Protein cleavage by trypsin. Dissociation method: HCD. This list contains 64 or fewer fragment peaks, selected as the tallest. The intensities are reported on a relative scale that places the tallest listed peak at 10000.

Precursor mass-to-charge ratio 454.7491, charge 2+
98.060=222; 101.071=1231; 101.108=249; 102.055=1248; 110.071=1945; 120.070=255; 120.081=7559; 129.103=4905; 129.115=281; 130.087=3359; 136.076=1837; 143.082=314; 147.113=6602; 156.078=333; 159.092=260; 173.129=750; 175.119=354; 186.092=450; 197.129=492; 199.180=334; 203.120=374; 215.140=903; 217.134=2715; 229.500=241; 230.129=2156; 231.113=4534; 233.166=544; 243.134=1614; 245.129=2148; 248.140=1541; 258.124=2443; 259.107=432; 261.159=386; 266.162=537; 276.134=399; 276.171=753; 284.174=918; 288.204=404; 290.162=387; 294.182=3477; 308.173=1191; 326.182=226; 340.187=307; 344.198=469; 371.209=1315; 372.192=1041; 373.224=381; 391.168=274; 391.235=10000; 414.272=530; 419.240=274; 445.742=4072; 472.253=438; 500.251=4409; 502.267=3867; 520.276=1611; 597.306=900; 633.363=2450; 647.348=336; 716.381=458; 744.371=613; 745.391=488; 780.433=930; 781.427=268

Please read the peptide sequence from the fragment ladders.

Neutral mass 907.484 Da (precursor m/z 454.7491, 2+).

y series from the C-terminal end, starting value H2O + H+ (19.018):
y1 147.113: +128.095 = K
y2 294.182: +147.069 = F
y3 391.235: +97.053 = P
y4 520.276: +129.041 = E
y5 633.363: +113.087 = L/I
y6 780.433: +147.070 = F
From the end of the y ladder to the whole peptide (MH+): 128.06 = Q

The matched sequence, QFLEPFK, has a theoretical mass of 907.480 Da. These steps cannot tell L from I.

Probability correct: 99%
Explained peaks: 101.071 a1 | 101.108 imm K | 102.055 imm E | 120.081 imm F | 129.103 y1-H2O | 130.087 y1-NH3 | 147.113 y1 | 215.140 internal-LE-CO | 217.134 internal-PF-CO | 233.166 internal-FL-CO | 243.134 internal-LE | 245.129 internal-PF | 248.140 a2 | 258.124 b2-H2O | 259.107 b2-NH3 | 261.159 internal-FL | 276.134 b2 | 276.171 y2-H2O | 294.182 y2 | 340.187 internal-LEP | 371.209 b3-H2O | 372.192 b3-NH3 | 373.224 y3-H2O | 391.235 y3 | 445.742 precursor-H2O++ | 500.251 b4-H2O | 502.267 y4-H2O | 520.276 y4 | 597.306 b5-H2O | 633.363 y5 | 744.371 b6-H2O | 780.433 y6